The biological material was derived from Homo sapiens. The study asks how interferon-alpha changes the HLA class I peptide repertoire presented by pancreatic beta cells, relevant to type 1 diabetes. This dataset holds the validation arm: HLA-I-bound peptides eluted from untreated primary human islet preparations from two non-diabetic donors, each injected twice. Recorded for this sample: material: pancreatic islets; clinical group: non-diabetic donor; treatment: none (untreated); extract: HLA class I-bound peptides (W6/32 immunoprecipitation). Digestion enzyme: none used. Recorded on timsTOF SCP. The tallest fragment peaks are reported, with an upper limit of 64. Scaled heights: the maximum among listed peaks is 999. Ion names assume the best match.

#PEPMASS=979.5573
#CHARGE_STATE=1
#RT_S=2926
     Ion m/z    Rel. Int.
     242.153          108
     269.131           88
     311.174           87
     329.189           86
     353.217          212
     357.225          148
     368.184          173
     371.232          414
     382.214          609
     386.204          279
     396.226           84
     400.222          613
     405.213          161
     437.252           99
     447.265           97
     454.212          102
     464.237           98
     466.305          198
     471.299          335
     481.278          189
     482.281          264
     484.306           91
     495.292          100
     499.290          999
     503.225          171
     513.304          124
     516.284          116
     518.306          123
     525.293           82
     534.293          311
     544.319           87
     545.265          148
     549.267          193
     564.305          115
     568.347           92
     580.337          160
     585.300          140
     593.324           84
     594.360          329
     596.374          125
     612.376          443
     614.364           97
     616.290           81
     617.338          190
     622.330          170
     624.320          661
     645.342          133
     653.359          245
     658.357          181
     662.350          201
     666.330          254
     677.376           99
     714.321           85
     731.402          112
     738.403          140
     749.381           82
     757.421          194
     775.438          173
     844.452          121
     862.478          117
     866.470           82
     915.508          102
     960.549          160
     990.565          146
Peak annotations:
368.184 → y3+ +YSV
481.278 → y4+ +L
580.337 → y5+ +V
738.403 → y7+ +SA
866.470 → y8+ +Q
242.153 → b2+ +IQ
329.189 → b3+ +S
400.222 → b4+ +A
499.290 → b5+ +V
612.376 → b6+ +L
775.438 → b7+ +Y
862.478 → b8+ +S
382.214 → b4-H2O+
594.360 → b6-H2O+
757.421 → b7-H2O+
844.452 → b8-H2O+
471.299 → a5+
371.232 → internal-SAVL
386.204 → internal-QSAV
447.265 → internal-AVLY
Possible identities: {"IQSAVLYSV": "high"}
Modified residues: none; Bonds covered: 8 of 8; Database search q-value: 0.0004; Species: Homo sapiens; Neutral mass: 978.550 Da; Order not fixed by the main ion series: none